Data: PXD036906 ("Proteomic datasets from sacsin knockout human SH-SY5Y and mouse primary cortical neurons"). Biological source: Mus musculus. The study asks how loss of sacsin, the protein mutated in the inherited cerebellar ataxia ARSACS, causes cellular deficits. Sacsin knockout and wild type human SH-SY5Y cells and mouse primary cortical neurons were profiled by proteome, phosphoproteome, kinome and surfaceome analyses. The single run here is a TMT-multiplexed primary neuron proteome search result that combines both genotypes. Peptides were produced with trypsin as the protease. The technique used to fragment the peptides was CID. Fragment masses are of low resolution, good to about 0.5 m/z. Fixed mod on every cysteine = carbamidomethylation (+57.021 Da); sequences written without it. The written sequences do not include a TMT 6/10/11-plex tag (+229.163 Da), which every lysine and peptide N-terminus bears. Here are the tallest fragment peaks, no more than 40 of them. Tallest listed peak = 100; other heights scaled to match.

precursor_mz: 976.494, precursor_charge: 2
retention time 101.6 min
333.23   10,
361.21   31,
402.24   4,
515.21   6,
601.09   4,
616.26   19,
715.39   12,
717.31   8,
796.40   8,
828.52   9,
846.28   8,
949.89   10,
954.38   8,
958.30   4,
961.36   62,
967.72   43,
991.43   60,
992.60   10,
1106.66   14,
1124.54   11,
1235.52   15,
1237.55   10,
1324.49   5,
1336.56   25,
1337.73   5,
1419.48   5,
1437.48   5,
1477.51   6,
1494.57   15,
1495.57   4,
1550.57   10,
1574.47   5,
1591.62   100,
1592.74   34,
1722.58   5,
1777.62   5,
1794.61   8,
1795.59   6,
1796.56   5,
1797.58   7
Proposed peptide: MP(ox)CT(-h2o)EDYLSLILNR, fairly high
Bond coverage: 10 of 13
From protein: Albumin (ALB, P02769)
Location: 469-482
Protein's organism: Bos taurus
Precursor neutral mass: 1950.973 Da
Matched peaks: y3 (402.24) | y4 (515.21) | y6 (715.39) | y7 (828.52) | y8 (991.43) | y9 (1106.66) | y10 (1235.52) | y13 (1591.62) | y13++ (796.40) | b1 (361.21) | b4 (717.31) | b5 (846.28) | b6 (961.36) | b7 (1124.54) | b8 (1237.55) | b9 (1324.49) | b10 (1437.48) | b11 (1550.57) | b13 (1777.62) | b3-H2O (616.26) | b10-H2O (1419.48) | a1 (333.23) | parent-H2O++ (967.72) | y8 M+1 (992.60) | y13 M+1 (1592.74)